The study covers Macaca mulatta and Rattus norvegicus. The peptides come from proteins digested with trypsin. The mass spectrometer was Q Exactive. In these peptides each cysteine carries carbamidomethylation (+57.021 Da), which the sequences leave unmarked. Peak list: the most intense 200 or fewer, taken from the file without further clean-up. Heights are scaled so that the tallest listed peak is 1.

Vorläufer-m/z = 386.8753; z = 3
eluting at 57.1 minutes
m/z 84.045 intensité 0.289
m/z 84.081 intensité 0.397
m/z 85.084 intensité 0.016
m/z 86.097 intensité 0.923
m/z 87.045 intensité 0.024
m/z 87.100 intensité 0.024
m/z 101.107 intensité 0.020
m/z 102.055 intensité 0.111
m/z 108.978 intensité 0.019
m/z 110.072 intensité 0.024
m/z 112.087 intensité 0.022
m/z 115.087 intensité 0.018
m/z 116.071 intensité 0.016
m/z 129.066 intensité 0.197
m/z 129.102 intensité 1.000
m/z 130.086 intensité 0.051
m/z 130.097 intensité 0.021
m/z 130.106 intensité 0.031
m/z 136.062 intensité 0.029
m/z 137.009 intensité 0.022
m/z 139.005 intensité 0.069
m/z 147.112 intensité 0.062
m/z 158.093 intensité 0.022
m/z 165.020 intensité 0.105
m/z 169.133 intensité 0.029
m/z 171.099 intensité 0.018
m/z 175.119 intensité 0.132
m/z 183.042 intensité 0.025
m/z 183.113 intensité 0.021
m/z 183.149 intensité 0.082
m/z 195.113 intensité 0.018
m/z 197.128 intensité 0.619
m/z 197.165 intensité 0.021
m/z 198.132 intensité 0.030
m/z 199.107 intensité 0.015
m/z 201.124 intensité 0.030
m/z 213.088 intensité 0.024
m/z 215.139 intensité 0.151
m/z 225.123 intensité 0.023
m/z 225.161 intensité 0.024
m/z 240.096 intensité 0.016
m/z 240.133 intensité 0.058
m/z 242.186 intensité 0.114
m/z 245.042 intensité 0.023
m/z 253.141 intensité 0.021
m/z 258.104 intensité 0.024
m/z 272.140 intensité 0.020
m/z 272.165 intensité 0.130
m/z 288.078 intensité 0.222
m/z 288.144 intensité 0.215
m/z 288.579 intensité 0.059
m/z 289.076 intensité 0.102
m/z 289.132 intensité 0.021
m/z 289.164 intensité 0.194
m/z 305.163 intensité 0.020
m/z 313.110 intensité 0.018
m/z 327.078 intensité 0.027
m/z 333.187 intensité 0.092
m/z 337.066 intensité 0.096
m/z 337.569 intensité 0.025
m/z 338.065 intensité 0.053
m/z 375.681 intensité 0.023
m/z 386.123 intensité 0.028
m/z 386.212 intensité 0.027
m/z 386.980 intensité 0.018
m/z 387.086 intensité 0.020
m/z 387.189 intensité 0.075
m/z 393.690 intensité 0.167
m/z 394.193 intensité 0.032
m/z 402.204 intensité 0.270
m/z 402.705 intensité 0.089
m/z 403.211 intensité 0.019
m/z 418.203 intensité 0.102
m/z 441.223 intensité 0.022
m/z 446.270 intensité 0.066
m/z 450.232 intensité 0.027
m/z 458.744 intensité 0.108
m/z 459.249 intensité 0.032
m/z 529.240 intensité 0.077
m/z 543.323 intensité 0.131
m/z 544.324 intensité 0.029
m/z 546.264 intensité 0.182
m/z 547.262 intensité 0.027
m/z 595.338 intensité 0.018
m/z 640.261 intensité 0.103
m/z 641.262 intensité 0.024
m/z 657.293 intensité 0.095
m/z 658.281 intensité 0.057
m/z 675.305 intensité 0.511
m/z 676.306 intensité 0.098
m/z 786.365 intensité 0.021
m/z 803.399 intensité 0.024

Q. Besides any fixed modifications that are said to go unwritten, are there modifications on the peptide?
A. None.

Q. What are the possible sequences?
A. EILKEQENR - 99%

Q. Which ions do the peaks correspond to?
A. 175.119 -> y1 | 289.164 -> y2 | 418.203 -> y3 | 546.264 -> y4 | 675.305 -> y5 | 803.399 -> y6 | 402.204 -> y6^2 | 458.744 -> y7^2 | 158.093 -> y1-NH3 | 529.240 -> y4-NH3 | 657.293 -> y5-H2O | 658.281 -> y5-NH3 | 786.365 -> y6-NH3 | 393.690 -> y6-NH3^2 | 450.232 -> y7-NH3^2 | 225.123 -> b2-H2O | 595.338 -> b5-H2O | 102.055 -> a1 | 215.139 -> a2 | 84.045 -> imm(E-H2O) | 84.081 -> imm(K-NH3) | 86.097 -> imm(L/I) | 101.107 -> imm(K) | 112.087 -> imm(R-NH3) | 85.084 -> imm(K-NH3)+i | 87.100 -> imm(L/I)+i | 394.193 -> y6-NH3^2+i | 402.705 -> y6^2+i | 459.249 -> y7^2+i | 547.262 -> y4+i | 676.306 -> y5+i

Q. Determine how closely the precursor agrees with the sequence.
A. Using the theoretical m/z of 386.8753, one obtains an error of 0.0 ppm.

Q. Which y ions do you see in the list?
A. y1, y2, y3, y4, y5, y6 and y7.

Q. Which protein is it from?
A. Parkinson disease protein 7 homolog (Park7, O88767, Rattus norvegicus), residues 90 to 98; the same sequence is also encoded elsewhere (other genes: 2).

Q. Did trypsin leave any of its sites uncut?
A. 1, C-terminal to K4.